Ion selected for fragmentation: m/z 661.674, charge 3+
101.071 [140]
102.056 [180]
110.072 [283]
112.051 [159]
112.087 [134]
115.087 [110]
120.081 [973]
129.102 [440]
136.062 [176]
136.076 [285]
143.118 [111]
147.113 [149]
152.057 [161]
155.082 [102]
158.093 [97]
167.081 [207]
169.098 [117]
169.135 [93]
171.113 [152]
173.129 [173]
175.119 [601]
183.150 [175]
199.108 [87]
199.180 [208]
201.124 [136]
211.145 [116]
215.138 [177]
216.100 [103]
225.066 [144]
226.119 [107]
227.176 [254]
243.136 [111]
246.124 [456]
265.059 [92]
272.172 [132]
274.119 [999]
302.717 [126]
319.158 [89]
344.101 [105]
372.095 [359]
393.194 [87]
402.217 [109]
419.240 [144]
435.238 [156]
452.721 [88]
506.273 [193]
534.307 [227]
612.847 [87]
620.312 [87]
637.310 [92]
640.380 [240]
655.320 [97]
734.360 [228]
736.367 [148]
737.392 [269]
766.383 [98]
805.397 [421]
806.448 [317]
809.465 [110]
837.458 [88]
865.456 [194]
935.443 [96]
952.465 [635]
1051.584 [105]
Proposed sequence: REGPQSPLLTPS(ph)PGPLTR [85%] or REGPQSPLLT(ph)PSPGPLTR [5%]
The peaks do not settle the modification site.
Monoisotopic mass: 1981.9986 Da | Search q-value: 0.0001 | Species: Neurospora crassa | Measured neutral mass: 1982.000 Da | Order taken from the database: R1-S6, P7-L8, L9-T10, P11-S12, P13-T17
Fragment matches, taking the likeliest candidate: {"y1 +R": 175.12, "y6": 640.38, "y8^2 +PS(ph)": 452.72, "b6": 655.32, "b8 +PL": 865.46, "y1-NH3": 158.09, "y8-H3PO4": 806.45, "b6-H2O": 637.31, "b6-H2O^2": 319.16, "b7-H2O": 734.36, "a8": 837.46, "Q immonium": 101.07, "E immonium": 102.06, "R-NH3 immonium": 112.09}

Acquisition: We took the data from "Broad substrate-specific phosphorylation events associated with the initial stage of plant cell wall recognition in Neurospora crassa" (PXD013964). The material is from Neurospora crassa. Sample conditions: strain: FGSC 2489; genotype: wild type; medium: Vogel's salts, pre-grown on 2% sucrose; treatment: D-glucose; dose: 2 mM; time: 2 minute; extract: IMAC phosphopeptide enrichment. Protease for the digest: trypsin. Spectra were acquired on Q Exactive.